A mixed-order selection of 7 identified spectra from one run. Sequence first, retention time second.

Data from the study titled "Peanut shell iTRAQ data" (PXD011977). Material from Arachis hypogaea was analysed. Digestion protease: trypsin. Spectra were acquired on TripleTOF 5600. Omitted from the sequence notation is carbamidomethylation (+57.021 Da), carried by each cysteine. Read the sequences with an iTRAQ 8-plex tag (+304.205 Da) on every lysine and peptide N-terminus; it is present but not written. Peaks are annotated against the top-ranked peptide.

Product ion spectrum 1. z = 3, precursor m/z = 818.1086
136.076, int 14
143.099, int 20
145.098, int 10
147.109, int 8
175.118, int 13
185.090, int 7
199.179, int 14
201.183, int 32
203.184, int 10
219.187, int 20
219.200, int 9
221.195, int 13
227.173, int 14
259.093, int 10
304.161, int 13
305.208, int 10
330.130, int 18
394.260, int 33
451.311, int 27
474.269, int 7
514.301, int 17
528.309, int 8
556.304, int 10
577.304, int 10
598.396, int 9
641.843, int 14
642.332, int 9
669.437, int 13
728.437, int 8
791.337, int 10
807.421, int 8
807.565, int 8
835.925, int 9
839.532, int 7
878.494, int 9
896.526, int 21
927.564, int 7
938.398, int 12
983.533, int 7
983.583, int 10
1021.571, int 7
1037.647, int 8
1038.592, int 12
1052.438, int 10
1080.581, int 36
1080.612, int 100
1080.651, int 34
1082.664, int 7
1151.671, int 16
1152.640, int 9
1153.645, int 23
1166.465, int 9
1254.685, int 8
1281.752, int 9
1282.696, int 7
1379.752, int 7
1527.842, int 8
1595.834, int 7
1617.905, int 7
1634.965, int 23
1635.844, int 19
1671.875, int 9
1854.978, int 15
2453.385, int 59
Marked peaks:
m/z 451.311: y1
m/z 598.396: y2
m/z 669.437: y3
m/z 839.532: y5
m/z 1038.592: b4
m/z 1153.645: b5
m/z 1282.696: b6
m/z 641.843: b6 2+
m/z 1379.752: b7
m/z 807.421: b9 2+
m/z 835.925: b10 2+
m/z 1854.978: b12
m/z 528.309: y7-H2O 2+
m/z 1021.571: b4-NH3
m/z 1595.834: b9-H2O
m/z 1254.685: a6
Peptide: KADDDEPFSGLAFK
Probability correct: 99%
RT (min): 23.7

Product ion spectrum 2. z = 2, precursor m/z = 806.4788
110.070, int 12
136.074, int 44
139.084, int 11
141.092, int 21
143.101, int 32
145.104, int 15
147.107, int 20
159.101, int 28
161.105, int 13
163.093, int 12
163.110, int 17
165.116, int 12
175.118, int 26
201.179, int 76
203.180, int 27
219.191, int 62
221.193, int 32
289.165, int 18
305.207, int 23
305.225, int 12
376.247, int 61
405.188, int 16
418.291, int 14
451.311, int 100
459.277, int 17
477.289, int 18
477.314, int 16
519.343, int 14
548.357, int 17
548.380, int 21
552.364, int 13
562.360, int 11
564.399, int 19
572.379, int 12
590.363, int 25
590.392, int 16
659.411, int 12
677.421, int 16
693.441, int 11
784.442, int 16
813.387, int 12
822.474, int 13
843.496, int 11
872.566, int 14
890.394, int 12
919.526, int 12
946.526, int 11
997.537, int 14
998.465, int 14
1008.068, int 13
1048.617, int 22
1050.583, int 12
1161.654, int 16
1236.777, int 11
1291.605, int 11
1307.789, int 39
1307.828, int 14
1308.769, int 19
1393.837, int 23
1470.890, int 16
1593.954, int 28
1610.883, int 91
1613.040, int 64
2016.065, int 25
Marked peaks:
m/z 451.311: y1
m/z 564.399: y2
m/z 693.441: y3
m/z 822.474: y4
m/z 376.247: b1
m/z 477.289: b2
m/z 590.392: b3
m/z 677.421: b4
m/z 919.526: b6
m/z 1161.654: b8
m/z 459.277: y5-H2O 2+
m/z 572.379: b3-H2O
m/z 659.411: b4-H2O
m/z 305.207: intact tag
Peptide: ATISLEEIK
Probability correct: 99%
RT (min): 21.6

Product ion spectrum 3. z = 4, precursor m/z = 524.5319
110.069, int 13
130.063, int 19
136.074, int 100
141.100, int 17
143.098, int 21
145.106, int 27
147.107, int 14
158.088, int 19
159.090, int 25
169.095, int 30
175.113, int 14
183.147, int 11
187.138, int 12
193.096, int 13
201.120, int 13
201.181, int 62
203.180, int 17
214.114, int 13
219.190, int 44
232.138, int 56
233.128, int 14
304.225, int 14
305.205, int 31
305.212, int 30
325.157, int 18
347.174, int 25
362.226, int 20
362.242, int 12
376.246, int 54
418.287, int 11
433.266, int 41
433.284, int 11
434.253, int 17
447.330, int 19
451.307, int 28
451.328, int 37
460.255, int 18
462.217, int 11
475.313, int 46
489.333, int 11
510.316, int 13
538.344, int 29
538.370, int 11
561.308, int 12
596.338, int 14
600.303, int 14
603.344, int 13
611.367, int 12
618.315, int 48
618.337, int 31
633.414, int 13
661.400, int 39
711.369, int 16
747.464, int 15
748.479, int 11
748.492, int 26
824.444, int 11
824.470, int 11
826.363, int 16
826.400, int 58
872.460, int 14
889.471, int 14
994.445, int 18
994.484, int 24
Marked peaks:
m/z 232.138: y2
m/z 347.174: y3
m/z 460.255: y4
m/z 561.308: y5
m/z 618.315: y6
m/z 889.471: y9
m/z 376.246: b1
m/z 433.266: b2
m/z 596.338: b3
m/z 711.369: b4
m/z 826.400: b5
m/z 994.484: b7
m/z 600.303: y6-H2O
m/z 872.460: y9-NH3
m/z 136.074: Y immonium
m/z 305.212: intact tag
Peptide: AGYDDPAIVTGIGTIDGR
Probability correct: 99%
RT (min): 29.6

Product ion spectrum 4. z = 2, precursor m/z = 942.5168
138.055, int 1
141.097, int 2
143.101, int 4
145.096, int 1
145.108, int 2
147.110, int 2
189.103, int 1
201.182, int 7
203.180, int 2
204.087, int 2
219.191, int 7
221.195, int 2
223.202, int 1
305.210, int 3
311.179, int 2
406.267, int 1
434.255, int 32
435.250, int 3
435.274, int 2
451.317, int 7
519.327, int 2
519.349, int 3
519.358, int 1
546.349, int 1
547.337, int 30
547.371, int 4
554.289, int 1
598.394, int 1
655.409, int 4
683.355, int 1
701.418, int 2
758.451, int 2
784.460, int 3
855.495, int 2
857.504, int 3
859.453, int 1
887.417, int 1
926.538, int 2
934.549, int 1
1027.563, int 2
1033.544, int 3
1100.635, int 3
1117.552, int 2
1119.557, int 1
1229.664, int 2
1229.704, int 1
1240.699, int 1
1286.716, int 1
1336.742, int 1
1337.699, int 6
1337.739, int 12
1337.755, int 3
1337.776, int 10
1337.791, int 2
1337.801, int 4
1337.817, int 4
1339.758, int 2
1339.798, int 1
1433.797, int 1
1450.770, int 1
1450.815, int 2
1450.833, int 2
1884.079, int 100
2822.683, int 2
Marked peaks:
m/z 451.317: y1
m/z 598.394: y2
m/z 655.409: y3
m/z 784.460: y4
m/z 855.495: y5
m/z 926.538: y6
m/z 1027.563: y7
m/z 1240.699: y10
m/z 1337.739: y11
m/z 1450.815: y12
m/z 434.255: b1
m/z 547.337: b2
m/z 701.418: b4
m/z 857.504: b6
m/z 1100.635: b9
m/z 1229.664: b10
m/z 1433.797: y12-NH3
m/z 406.267: a1
m/z 519.349: a2
m/z 1884.079: prec
Peptide: EIPGGVTAAEGFK
Probability correct: 99%
RT (min): 21.3

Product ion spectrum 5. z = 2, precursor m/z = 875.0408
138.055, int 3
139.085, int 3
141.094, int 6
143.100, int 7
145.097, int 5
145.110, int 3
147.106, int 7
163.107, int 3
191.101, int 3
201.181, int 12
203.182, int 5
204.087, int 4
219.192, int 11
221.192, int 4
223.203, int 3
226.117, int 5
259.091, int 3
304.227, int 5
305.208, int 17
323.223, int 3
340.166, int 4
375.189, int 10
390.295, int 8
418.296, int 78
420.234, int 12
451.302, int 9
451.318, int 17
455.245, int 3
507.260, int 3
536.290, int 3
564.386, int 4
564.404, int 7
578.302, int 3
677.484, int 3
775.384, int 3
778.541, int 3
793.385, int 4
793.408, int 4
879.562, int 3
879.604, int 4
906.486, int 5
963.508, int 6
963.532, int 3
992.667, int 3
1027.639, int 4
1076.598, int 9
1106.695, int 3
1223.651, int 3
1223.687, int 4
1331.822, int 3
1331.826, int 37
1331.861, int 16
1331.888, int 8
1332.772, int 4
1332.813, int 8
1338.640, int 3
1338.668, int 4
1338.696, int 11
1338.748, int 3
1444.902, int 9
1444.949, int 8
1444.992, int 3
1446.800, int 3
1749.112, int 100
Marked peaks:
m/z 451.318: y1
m/z 564.404: y2
m/z 677.484: y3
m/z 778.541: y4
m/z 992.667: y6
m/z 1106.695: y7
m/z 1331.822: y9
m/z 418.296: b1
m/z 390.295: a1
m/z 1749.112: prec
Peptide: LPQNLTTLLK
Probability correct: 99%
RT (min): 36.2

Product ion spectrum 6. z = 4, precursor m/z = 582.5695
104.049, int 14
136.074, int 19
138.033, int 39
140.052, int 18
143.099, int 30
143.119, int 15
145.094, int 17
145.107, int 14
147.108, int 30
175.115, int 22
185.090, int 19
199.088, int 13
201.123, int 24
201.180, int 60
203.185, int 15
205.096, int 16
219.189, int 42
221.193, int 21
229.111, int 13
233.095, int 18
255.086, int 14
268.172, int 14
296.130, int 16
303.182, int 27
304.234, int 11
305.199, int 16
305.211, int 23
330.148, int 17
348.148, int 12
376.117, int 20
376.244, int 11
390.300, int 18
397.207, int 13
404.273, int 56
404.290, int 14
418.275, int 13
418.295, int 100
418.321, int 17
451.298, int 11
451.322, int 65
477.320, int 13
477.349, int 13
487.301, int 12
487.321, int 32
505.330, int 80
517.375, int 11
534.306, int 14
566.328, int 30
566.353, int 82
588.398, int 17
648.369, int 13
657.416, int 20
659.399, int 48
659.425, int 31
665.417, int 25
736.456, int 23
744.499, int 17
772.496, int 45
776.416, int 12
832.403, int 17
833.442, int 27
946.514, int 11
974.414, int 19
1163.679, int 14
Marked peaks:
m/z 451.322: y1
m/z 566.353: y2
m/z 665.417: y3
m/z 736.456: y4
m/z 418.295: b1
m/z 505.330: b2
m/z 659.399: b4
m/z 772.496: b5
m/z 487.321: b2-H2O
m/z 390.300: a1
m/z 744.499: a5
m/z 376.117: int. MED
Peptide: LSPGLETTMEDLAVDK
Probability correct: 99%
RT (min): 39.5

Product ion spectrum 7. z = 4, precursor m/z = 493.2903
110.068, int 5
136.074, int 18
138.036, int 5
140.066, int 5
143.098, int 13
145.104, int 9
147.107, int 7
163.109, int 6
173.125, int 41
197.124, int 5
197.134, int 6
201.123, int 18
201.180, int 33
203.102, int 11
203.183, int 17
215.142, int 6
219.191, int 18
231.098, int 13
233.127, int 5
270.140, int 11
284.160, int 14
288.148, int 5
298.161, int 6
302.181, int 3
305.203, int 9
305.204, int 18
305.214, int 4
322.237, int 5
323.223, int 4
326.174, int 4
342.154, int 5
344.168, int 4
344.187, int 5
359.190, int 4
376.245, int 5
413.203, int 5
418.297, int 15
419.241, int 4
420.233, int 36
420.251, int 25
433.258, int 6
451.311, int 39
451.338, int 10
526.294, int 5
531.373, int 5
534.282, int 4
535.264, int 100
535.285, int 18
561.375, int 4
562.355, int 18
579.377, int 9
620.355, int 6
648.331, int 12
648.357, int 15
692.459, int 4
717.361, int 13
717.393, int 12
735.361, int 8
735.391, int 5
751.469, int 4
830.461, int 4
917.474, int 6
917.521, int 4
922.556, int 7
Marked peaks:
m/z 451.311: y1
m/z 579.377: y2
m/z 692.459: y3
m/z 922.556: y5
m/z 420.233: b1
m/z 535.264: b2
m/z 648.357: b3
m/z 735.391: b4
m/z 562.355: y2-NH3
m/z 717.361: b4-H2O
m/z 830.461: b5-H2O
m/z 917.474: b6-H2O
m/z 620.355: a3
m/z 305.214: intact tag
Peptide: DDISLSITELQK
Probability correct: 99%
RT (min): 29.9